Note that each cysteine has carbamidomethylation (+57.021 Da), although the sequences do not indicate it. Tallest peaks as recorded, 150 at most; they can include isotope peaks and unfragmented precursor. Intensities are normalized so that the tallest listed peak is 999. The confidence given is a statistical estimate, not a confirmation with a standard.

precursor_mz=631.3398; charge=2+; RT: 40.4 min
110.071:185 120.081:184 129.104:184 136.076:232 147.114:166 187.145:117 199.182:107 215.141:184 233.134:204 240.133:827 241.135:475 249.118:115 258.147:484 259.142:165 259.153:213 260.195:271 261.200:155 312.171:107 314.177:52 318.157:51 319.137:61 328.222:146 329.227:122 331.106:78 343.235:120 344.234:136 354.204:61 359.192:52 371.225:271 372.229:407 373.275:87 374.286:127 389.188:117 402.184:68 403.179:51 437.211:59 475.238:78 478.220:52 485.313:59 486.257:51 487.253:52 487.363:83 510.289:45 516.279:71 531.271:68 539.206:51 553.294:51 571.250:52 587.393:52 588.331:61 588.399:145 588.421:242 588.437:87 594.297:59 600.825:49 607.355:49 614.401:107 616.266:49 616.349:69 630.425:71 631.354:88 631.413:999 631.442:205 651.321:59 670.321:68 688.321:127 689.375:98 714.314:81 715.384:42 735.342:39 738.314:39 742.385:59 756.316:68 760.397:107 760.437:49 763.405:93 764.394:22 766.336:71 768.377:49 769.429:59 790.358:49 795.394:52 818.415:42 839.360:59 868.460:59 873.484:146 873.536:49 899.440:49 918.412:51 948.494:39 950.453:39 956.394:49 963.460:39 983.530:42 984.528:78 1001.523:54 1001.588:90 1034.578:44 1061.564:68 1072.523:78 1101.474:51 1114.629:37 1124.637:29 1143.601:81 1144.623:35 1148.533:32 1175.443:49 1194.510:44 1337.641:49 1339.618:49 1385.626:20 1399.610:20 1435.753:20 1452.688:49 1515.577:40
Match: M[Oxidation]LQLATLYHR (prob. 0.99)
Modifications: oxidation on M1; Molecular formula: C56H92N16O15S; Bond coverage: 7 of 9; Protein's organism: Mus musculus; Order taken from the database: L2-Q3, H9-R10
Fragment assignments: 136.076 (immonium Y); 233.134 (a2); 110.071 (immonium H); 873.484 (y7); 389.188 (b3); 312.171 (y2); 760.397 (y6); 689.375 (y5); 475.238 (y3); 984.528 (y8-NH3); 588.331 (y4); 742.385 (y6-H2O); 769.429 (b7-H2O); 983.530 (y8-H2O); 1114.629 (y9)

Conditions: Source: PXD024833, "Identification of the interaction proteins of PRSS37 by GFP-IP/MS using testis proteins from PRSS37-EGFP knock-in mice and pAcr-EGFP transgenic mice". Sample from Mus musculus. The sample: material: testis; genotype: PRSS37-EGFP knock-in heterozygous; extract: anti-GFP immunoprecipitation. The enzyme used for digestion was trypsin. The instrument was TripleTOF 5600.